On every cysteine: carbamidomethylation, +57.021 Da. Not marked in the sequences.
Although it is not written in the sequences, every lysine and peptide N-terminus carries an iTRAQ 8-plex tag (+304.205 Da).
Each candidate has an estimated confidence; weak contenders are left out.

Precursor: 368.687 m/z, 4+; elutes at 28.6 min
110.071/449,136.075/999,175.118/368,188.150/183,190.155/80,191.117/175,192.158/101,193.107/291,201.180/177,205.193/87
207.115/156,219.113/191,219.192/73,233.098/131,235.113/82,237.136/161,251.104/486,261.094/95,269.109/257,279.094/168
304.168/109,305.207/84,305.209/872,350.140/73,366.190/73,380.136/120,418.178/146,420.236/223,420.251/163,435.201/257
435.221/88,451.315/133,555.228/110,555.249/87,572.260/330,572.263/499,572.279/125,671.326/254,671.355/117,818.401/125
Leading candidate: DYAFVHMER
Probability correct: 99%
Formula: C59[13C]7H98N17[15N]O18S | Intensity explained: 37% | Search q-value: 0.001 | Measured neutral mass: 1470.719 Da
Interpreted peaks: 110.071 is imm(H), 136.075 is imm(Y), 175.118 is y1, 418.178 is y3-NH3, 420.236 is b1, 435.201 is y3, 555.228 is y4-NH3, 572.260 is y4, 671.326 is y5, 818.401 is y6

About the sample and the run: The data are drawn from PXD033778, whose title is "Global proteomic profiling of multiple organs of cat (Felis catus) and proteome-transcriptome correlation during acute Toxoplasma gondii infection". Source organism: Felis catus. Protein digestion was performed with trypsin. Instrument: TripleTOF 5600.